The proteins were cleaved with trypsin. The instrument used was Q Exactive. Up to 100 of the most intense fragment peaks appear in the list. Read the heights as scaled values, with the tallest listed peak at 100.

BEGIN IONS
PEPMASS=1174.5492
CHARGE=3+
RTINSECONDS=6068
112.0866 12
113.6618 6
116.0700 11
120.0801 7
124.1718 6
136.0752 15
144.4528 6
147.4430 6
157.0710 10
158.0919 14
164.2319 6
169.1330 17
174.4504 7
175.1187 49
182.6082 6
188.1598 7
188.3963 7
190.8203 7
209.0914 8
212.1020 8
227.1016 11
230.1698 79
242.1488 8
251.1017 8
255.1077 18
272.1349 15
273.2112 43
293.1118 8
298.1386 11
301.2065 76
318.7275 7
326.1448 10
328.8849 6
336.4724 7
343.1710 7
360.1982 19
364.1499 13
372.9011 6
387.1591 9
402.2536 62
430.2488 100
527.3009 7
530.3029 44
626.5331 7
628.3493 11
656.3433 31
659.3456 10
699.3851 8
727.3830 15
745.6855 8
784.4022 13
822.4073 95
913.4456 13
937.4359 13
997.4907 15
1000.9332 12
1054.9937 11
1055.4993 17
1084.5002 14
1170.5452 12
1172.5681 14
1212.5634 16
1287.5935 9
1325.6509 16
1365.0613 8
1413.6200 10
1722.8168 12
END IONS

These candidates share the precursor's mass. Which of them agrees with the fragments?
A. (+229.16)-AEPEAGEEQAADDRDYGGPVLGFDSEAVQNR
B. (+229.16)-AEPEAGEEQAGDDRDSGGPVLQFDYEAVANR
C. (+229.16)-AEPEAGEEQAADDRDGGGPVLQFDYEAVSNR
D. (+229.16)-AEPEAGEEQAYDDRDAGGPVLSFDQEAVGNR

Answer B: (+229.16)-AEPEAGEEQAGDDRDSGGPVLQFDYEAVANR.

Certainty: 99%
Fragment matches: 175.1187 y1, 360.1982 y3, 530.3029 y5, 659.3456 y6, 822.4073 y7, 937.4359 y8, 1084.5002 y9, 1212.5634 y10, 1325.6509 y11, 997.4907 y18^2+, 1054.9937 y19^2+, 301.2065 b1, 430.2488 b2, 527.3009 b3, 656.3433 b4, 727.3830 b5, 784.4022 b6, 913.4456 b7, 1170.5452 b9, 1413.6200 b12, 1000.9332 b18^2+, 158.0919 y1-17, 272.1349 y2-17, 343.1710 y3-17, 273.2112 a1, 402.2536 a2, 628.3493 a4, 699.3851 a5, 209.0914 EP-18 internal, 212.1020 GGP internal, 227.1016 EP internal, 242.1488 LQ internal, 293.1118 YE internal, 298.1386 PEA internal, 364.1499 YEA internal, 387.1591 DDR internal, 112.0866 imm R-17, 120.0801 imm F, 136.0752 imm Y, 230.1698 whole tag, 1055.4993 y19^2+ iso1